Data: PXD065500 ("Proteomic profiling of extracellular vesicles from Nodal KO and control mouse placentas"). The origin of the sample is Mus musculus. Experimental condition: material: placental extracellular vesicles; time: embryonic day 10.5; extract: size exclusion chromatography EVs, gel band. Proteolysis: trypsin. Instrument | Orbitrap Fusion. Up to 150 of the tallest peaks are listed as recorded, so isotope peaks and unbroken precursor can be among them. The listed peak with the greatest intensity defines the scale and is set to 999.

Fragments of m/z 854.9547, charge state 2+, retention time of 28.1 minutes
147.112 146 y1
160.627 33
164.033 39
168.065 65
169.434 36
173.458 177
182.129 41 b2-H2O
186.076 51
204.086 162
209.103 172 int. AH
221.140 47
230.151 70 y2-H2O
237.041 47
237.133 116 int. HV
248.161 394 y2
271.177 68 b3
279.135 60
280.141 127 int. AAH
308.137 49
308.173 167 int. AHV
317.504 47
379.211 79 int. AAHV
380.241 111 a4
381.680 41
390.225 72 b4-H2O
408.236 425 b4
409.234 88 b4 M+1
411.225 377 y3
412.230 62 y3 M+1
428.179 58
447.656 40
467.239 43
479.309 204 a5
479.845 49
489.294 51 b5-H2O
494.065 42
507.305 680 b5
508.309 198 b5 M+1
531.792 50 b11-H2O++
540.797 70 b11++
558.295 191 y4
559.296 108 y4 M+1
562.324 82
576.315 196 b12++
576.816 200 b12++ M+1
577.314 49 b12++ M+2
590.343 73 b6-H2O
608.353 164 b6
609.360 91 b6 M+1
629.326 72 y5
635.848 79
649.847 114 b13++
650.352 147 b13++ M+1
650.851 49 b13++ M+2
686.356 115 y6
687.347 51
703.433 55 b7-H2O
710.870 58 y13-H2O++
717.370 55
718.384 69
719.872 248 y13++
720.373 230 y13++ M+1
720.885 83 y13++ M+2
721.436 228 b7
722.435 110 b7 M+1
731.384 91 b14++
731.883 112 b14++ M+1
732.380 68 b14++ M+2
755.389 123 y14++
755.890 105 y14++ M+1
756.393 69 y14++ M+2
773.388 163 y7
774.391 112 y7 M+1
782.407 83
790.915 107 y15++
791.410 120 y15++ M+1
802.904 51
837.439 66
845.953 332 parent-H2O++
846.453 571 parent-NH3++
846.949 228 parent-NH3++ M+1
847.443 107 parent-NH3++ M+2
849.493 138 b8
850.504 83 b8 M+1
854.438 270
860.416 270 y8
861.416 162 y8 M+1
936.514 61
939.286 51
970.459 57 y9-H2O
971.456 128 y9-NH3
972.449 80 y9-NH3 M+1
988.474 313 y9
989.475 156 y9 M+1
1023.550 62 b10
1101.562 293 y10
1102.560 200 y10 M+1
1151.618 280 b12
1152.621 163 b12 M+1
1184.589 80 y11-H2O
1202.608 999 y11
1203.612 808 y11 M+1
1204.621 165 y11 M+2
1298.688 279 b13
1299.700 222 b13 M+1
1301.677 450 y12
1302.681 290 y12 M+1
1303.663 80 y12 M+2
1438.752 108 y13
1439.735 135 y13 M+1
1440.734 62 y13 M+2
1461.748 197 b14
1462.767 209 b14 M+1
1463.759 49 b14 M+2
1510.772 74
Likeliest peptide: KAAHVTIQSSGAFYTK
Probability: 99%
Molecular formula: C77H121N21O23 | Calculated monoisotopic mass: 1707.8944 Da | Intensity explained: 88% | Protein's organism: Mus musculus | Measured neutral mass: 1707.895 Da